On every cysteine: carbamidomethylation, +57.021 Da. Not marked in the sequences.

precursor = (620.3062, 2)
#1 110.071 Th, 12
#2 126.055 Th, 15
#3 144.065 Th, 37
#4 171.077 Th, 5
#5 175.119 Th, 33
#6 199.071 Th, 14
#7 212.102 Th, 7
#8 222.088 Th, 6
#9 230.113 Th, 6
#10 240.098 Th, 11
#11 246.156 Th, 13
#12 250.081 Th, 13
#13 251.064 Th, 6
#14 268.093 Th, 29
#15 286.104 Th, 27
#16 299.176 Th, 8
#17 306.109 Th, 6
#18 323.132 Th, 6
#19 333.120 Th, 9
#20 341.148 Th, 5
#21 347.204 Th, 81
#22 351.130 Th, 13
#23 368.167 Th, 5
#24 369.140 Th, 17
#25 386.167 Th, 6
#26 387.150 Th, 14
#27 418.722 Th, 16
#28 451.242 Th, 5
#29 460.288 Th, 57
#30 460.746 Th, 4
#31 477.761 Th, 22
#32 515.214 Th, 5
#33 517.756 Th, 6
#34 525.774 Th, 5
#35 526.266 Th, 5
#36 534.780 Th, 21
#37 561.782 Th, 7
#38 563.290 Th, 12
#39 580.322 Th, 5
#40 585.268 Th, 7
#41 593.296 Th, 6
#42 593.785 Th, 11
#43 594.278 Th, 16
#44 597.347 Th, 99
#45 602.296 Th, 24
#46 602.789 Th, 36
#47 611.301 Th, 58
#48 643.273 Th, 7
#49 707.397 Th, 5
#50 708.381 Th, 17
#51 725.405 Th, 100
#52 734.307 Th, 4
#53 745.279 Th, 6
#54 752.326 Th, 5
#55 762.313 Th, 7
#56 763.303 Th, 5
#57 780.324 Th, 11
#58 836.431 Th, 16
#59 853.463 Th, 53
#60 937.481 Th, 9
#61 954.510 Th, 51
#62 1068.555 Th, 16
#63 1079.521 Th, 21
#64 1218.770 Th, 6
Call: [Acetyl]-ENTQQHITAR [99%]
Modifications: acetylation on the N-terminus; Formula: C50H82N18O19; Calculated mass: 1238.6004 Da; Precursor mass error: -2.0 ppm; Bond coverage: 9 of 9
Annotated peaks: {"y1": 175.119, "y2": 246.156, "y3": 347.204, "y4": 460.288, "y5": 597.347, "y5++": 299.176, "y6": 725.405, "y7": 853.463, "y8": 954.510, "y8++": 477.761, "y9": 1068.555, "y9++": 534.780, "b2": 286.104, "b3": 387.150, "b4": 515.214, "b5": 643.273, "b6": 780.324, "y5-NH3": 580.322, "y6-H2O": 707.397, "y6-NH3": 708.381, "y7-NH3": 836.431, "y7-NH3++": 418.722, "y8-NH3": 937.481, "y9-H2O++": 525.774, "y9-NH3++": 526.266, "b2-H2O": 268.093, "b3-H2O": 369.140, "b6-H2O": 762.313, "b6-NH3": 763.303, "a1": 144.065, "p-H2O++": 611.301, "int TQ-H2O": 212.102, "int TQ": 230.113, "immonium H": 110.071}

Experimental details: Organism: Homo sapiens. The proteins had been digested by trypsin. Acquired with HCD fragmentation.